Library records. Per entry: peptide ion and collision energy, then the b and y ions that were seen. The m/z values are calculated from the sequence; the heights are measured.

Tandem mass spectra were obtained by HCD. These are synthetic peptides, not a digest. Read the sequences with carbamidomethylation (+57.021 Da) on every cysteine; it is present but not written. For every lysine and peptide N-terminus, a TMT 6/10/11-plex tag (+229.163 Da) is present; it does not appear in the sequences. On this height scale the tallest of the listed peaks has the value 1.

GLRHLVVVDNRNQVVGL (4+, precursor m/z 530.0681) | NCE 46
132.102 / 1.00 (y1)
189.123 / 0.83 (y2)
278.692 / 0.15 (b3++)
287.192 / 0.07 (b1)
288.192 / 0.05 (y3)
347.222 / 0.15 (b4++)
400.276 / 0.17 (b2)
403.764 / 0.35 (b5++)
453.298 / 0.66 (b6++)
496.970 / 0.32 (b11+++)
502.832 / 0.62 (b7++)
534.984 / 0.26 (b12+++)
552.366 / 0.30 (b8++)
556.377 / 0.19 (b3)
577.671 / 0.38 (b13+++)
609.880 / 1.00 (b9++)
610.693 / 0.06 (b14+++)
666.901 / 0.19 (b10++)
905.588 / 0.07 (b6)

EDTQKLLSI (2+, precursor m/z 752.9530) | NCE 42
132.102 / 0.02 (y1)
219.134 / 0.06 (y2)
332.218 / 0.04 (y3)
359.213 / 0.37 (b1)
474.240 / 0.92 (b2)
530.806 / 1.00 (b5++)
573.850 / 0.36 (y8++)
575.287 / 0.22 (b3)
587.348 / 0.74 (b6++)
643.890 / 0.23 (b7++)
687.406 / 0.09 (b8++)
703.346 / 0.41 (b4)
802.560 / 0.09 (y5)
930.619 / 0.04 (y6)
1031.666 / 0.09 (y7)
1060.604 / 0.02 (b5)
1146.693 / 0.03 (y8)

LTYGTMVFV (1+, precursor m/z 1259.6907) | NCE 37
265.155 / 0.04 (y2)
343.254 / 0.87 (b1)
444.302 / 0.78 (b2)
607.365 / 0.33 (b3)
664.387 / 0.58 (b4)
765.434 / 1.00 (b5)
896.475 / 0.51 (b6)
995.543 / 0.14 (b7)
1142.612 / 0.03 (b8)

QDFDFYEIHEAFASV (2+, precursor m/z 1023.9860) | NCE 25
358.229 / 0.03 (b1)
473.256 / 0.08 (b2)
712.838 / 0.30 (b9++)
735.351 / 0.10 (b4)
760.362 / 0.13 (y7)
777.359 / 0.78 (b10++)
812.878 / 1.00 (b11++)
873.446 / 0.05 (y8)
882.419 / 0.04 (b5)
886.412 / 0.87 (b12++)
921.930 / 0.82 (b13++)
965.446 / 0.32 (b14++)
1045.483 / 0.07 (b6)
1174.525 / 0.18 (b7)
1287.609 / 0.19 (b8)
1312.621 / 0.03 (y11)
1424.668 / 0.04 (b9)
1689.743 / 0.02 (y14)

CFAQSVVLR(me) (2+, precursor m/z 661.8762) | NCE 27
189.135 / 1.00 (y1)
302.219 / 0.06 (y2)
390.201 / 0.59 (b1)
537.269 / 0.21 (b2)
587.388 / 0.12 (y5)
608.306 / 0.15 (b3)
715.446 / 0.17 (y6)
736.365 / 0.13 (b4)
786.483 / 0.24 (y7)
823.397 / 0.13 (b5)
922.465 / 0.29 (b6)
933.552 / 0.33 (y8)
1021.534 / 0.48 (b7)
1134.618 / 0.64 (b8)

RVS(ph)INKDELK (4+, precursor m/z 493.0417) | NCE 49
193.639 / 0.54 (b1++)
243.174 / 0.02 (b2++)
376.276 / 1.00 (y1)
386.271 / 0.23 (b1)
485.340 / 0.12 (b2)
489.360 / 0.28 (y2)
545.847 / 0.04 (y5++)
602.869 / 0.04 (y6++)
618.402 / 0.20 (y3)
733.429 / 0.12 (y4)